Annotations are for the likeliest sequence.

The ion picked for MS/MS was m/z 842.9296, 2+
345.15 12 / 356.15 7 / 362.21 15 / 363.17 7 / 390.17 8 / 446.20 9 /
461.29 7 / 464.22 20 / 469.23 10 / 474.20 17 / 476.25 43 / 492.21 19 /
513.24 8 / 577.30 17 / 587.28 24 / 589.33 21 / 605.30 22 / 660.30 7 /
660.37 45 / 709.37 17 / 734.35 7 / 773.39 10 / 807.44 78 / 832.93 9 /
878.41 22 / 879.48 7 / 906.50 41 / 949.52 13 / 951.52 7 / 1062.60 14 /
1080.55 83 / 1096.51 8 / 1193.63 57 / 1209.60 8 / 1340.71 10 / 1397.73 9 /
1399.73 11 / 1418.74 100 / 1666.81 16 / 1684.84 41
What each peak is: 1080.55 y9, 807.44 y7, 1193.63 y10, 660.37 y6, 476.25 y4, 906.50 y8, 1684.84 precursor, 587.28 b6-18, 878.41 b8, 605.30 b6, 589.33 y5, 464.22 a5, 492.21 b5, 474.20 b5-18, 577.30 a6, 362.21 y3, 345.15 b4, 1340.71 y11, 1397.73 y12, 1096.51 b10, 1209.60 b11
Peptide matches:
1) TGEGFLC(pam)VFAINNTK [confident]
Elemental formula: C75H117N19O23S
Precursor mass error: +9.3 ppm
Neutral mass: 1683.845 Da
Residues the ladder does not order: T1-E3, N13-K15

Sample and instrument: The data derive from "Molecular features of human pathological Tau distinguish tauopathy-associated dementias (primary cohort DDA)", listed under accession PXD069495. Species sampled: Homo sapiens. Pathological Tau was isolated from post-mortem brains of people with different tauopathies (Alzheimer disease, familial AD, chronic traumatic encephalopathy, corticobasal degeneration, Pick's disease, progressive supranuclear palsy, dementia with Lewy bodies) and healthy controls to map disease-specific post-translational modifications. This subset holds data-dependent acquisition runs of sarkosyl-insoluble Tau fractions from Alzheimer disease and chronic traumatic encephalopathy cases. Experimental condition: material: cerebral cortex; clinical group: Alzheimer disease; extract: sarkosyl-insoluble fraction. Protease for the digest: trypsin. Instrument | timsTOF Pro.